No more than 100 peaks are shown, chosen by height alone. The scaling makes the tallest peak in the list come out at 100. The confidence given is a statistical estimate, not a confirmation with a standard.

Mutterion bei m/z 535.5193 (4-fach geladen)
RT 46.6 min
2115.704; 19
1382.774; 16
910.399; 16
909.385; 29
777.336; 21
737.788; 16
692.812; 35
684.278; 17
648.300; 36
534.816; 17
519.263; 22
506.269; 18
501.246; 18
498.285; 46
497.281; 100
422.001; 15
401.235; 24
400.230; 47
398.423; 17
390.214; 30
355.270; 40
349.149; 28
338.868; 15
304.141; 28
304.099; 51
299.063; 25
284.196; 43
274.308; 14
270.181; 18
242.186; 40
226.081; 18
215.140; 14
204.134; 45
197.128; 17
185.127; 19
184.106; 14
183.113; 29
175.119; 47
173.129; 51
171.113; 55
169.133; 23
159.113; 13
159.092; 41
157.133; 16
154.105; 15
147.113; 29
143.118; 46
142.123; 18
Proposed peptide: IKLPQGYHPNDVEEEWGK - 0.90
Modifications: none; Theoretical neutral mass: 2138.0433 Da; Precursor mass error: +2.3 ppm; Bond coverage: 7 of 17; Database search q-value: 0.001; Protein: Microtubule actin crosslinking factor 1 (MACF1, A0AAA9T0L5)
Peak annotations: y2 at 204.134, immonium W at 159.092, b2 at 242.186, b3 at 355.270, y5 at 648.300, y3 at 390.214, y1 at 147.113, int(QGY) at 349.149, b3-H2O(2+) at 169.133, y6 at 777.336, y4-H2O at 501.246

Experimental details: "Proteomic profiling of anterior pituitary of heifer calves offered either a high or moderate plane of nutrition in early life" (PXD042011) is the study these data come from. The sample material stems from Bos taurus. Enzyme: trypsin. Fragment spectra were generated by HCD and measured on Q Exactive HF.